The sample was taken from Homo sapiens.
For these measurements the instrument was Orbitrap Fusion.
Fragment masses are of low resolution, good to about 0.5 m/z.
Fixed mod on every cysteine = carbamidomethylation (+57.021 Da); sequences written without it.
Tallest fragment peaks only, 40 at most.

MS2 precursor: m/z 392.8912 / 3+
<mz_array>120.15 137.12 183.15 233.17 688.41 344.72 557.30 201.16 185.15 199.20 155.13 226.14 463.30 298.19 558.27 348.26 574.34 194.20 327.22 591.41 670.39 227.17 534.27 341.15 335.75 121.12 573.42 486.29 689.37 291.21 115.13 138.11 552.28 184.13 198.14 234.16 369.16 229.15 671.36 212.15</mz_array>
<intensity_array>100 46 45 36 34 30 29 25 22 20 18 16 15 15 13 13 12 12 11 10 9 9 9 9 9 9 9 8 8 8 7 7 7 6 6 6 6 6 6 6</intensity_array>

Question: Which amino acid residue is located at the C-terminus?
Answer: Lysine, i.e. K.

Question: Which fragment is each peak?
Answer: 120.15: imm. F, 137.12: y1-18, 155.13: y1, 198.14: y5(3+), 201.16: a2, 229.15: b2, 291.21: y2, 335.75: y6-18(2+), 344.72: y6(2+), 348.26: y3, 463.30: y4, 574.34: y5-17, 591.41: y5, 670.39: y6-18, 688.41: y6, 689.37: y6+i

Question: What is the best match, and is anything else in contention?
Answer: EVFIPQDGK(+8)K(+8)
Confidence: 99%

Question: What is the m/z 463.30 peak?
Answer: The m/z 463.30 peak is y4, meaning the last 4 residues (DGKK), charge 1+.

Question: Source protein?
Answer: Cysteine--tRNA ligase, cytoplasmic (CARS1, P49589), residues 40 to 49.

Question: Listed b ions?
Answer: b2.

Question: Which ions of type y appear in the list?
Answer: y1, y2, y3, y4, y5 and y6.